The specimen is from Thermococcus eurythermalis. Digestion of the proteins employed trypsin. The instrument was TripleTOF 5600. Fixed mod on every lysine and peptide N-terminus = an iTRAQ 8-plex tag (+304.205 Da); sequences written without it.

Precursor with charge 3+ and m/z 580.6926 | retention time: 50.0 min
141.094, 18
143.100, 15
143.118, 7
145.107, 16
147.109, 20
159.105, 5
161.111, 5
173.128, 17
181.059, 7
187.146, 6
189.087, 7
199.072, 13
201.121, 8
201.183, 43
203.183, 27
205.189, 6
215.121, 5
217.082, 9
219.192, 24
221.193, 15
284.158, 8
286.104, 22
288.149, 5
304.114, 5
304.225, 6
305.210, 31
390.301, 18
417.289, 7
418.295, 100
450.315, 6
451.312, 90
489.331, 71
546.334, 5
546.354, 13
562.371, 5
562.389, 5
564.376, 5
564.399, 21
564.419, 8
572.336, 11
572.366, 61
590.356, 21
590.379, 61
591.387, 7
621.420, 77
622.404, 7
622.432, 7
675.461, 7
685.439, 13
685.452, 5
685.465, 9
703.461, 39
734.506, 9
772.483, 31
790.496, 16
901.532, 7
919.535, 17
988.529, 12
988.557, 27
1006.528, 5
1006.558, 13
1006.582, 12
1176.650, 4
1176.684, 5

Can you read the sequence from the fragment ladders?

With m/z 580.6926 and charge 3+, the precursor has a neutral mass of 1739.056 Da.

The y ions, taken from the C-terminus, build up from water plus a proton (19.018):
y1 451.312: +432.294 = K(+304.21)
y2 564.399: +113.087 = L/I
y3 621.420: +57.021 = G
y4 734.506: +113.086 = L/I
Final y -> MH+: 1005.56 = an unresolved gap

From the N-terminus, the b series, with one proton (1.007) as its origin:
b1 418.295: +417.288 = L/I with the terminal +304.21
b2 489.331: +71.036 = A
b3 590.379: +101.048 = T
b4 703.461: +113.082 = L/I
b5 790.496: +87.035 = S
b6 919.535: +129.039 = E
b7 1006.558: +87.023 = S

matched_peptide = IATLSESLGLK; calculated_mass = 1739.065 Da. These steps cannot tell L from I.

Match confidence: 0.99
Assigned peaks:
418.295 → b1
451.312 → y1
621.420 → y3
489.331 → b2
572.366 → b3-H2O
590.379 → b3
703.461 → b4
772.483 → b5-H2O
305.210 → intact tag
988.557 → b7-H2O
286.104 → int. SES-H2O
564.399 → y2
390.301 → a1
173.128 → int. LS-CO
919.535 → b6
790.496 → b5
199.072 → int. SE-H2O
1006.558 → b7
217.082 → int. SE
734.506 → y4
201.121 → int. LS
675.461 → a4
189.087 → int. SE-CO
591.387 → b3 isotope
901.532 → b6-H2O
622.432 → y3 isotope
685.452 → b4-H2O
1176.684 → b9
562.389 → a3
304.114 → int. SES